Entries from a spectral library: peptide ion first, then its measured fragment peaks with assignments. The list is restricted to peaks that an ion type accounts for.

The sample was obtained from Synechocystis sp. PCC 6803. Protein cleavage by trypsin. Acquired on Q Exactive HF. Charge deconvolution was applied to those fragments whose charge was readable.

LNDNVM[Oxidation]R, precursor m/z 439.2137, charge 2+
104.053[6] "imm M"
112.087[3] "imm R-NH3"
175.119[32] "y(1)"
200.139[10] "a(2)"
211.107[30] "b(2)-NH3"
228.134[27] "b(2)"
258.156[11] "y(2)-CH4SO"
322.154[28] "y(2)"
325.150[3] "b(3)-H2O"
326.134[3] "b(3)-NH3"
357.224[11] "y(3)-CH4SO"
421.222[21] "y(3)"
471.267[31] "y(4)-CH4SO"
535.265[36] "y(4)"
586.294[100] "y(5)-CH4SO"
650.292[90] "y(5)"
700.337[89] "y(6)-CH4SO"
747.308[28] "y(6)-NH3"
764.335[84] "y(6)"
ID confidence: 99%